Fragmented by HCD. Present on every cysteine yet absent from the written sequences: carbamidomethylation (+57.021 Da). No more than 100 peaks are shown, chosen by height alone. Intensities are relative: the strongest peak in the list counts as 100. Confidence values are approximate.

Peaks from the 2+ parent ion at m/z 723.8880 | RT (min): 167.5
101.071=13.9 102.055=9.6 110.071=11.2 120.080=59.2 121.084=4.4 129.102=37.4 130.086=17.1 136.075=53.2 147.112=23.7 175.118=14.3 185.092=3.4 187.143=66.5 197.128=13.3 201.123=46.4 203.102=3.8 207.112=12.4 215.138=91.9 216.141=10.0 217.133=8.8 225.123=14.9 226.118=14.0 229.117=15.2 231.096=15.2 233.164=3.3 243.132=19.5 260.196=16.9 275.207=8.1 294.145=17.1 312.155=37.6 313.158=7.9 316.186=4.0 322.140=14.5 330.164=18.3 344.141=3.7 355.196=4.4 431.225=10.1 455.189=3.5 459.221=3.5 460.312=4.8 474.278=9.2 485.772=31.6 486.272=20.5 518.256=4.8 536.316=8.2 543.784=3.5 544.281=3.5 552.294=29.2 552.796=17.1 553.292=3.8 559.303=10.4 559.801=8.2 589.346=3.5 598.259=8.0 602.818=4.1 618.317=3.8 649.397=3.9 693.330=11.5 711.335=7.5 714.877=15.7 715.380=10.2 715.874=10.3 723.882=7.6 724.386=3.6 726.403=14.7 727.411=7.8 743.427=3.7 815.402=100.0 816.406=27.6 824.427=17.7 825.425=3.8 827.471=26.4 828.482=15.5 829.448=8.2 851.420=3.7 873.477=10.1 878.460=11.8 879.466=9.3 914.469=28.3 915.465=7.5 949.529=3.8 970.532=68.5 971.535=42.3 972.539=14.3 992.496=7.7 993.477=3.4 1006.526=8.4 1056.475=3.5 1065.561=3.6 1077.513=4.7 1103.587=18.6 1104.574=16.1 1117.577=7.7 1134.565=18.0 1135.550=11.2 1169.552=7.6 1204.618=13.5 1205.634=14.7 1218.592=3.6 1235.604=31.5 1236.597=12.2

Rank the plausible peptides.
ELSFPFHESILK
Probability correct: 0.90
Close rivals: nothing close

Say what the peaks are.
ion	m/z
y1	147.112
y2	260.196
y4	460.312
y5	589.346
y6	726.403
y7	873.477
y8	970.532
y8²⁺	485.772
y9²⁺	559.303
y10	1204.618
y10²⁺	602.818
b2	243.132
b3	330.164
y1-H2O	129.102
y1-NH3	130.086
y6-NH3²⁺	355.196
b2-H2O	225.123
b3-H2O	312.155
b4-H2O	459.221
b9-H2O	1056.475
b10-H2O	1169.552
a1	102.055
a2	215.138
precursor-H2O²⁺	714.877
precursor²⁺	723.882
int. PFHES	598.259
imm(H)	110.071
imm(F)	120.080
imm(F)+i	121.084
a2+i	216.141
b3-H2O+i	313.158
y8²⁺+i	486.272
y9²⁺+i	559.801
precursor-H2O²⁺+i	715.380
precursor²⁺+i	724.386
y6+i	727.411
y8+i	971.535
y8+2i	972.539

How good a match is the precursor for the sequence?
+4.1 ppm, based on a calculated m/z of 723.8850.

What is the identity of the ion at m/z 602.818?
That peak, m/z 602.818, is y10²⁺: the last 10 residues (SFPFHESILK), charge 2+.

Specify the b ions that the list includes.
b2 and b3.